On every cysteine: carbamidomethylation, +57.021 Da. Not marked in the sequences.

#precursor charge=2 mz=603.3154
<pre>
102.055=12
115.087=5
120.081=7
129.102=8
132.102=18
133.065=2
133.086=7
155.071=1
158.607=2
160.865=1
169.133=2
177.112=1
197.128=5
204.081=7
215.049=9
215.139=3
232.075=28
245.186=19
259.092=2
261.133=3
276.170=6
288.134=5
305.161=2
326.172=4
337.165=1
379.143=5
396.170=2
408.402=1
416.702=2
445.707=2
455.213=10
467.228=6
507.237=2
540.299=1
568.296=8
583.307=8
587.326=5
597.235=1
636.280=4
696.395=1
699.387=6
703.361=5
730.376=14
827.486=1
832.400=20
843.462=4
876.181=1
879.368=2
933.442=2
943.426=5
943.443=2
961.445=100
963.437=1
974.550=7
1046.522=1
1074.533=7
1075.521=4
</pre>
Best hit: ACFKPVEELL (firm, 99%)
Modified residues: only the fixed ones
Formula: C55H88N12O16S
Monoisotopic mass: 1204.6162 Da
Mass error: +0.0 ppm
Intensity explained: 72%
Bonds covered: 7 of 9
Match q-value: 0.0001
Protein's organism: Escherichia coli
Ions assigned:
- b8+, 961.445
- b2+, 232.075
- b7+, 832.400
- y2+, 245.186
- y1+, 132.102
- Imm-E, 102.055
- internal PVEE, 455.213
- internal PVEEL, 568.296
- a2+, 204.081
- b9+, 1074.533
- y8+, 974.550
- Imm-F, 120.081
- y6+, 699.387
- internal FK, 276.170
- b6+, 703.361
- b8-H2O+, 943.426
- b3+, 379.143
- internal PV, 197.128
- internal PVE, 326.172
- internal PV-CO, 169.133
- b7++, 416.702
- internal EE, 259.092
- b4+, 507.237
- y7+, 827.486

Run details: The sample is from Escherichia coli. The sample: strain: chi1488 (minicell-producing); material: minicells (cell poles); extract: anti-GFP pull-down of MS2-GFP-bound RNA, on-bead tryptic digest. The protease here was trypsin. Which instrument? Q Exactive Plus. The peak lists were processed by MaxQuant, which moves fragments of known charge to their 1+ m/z.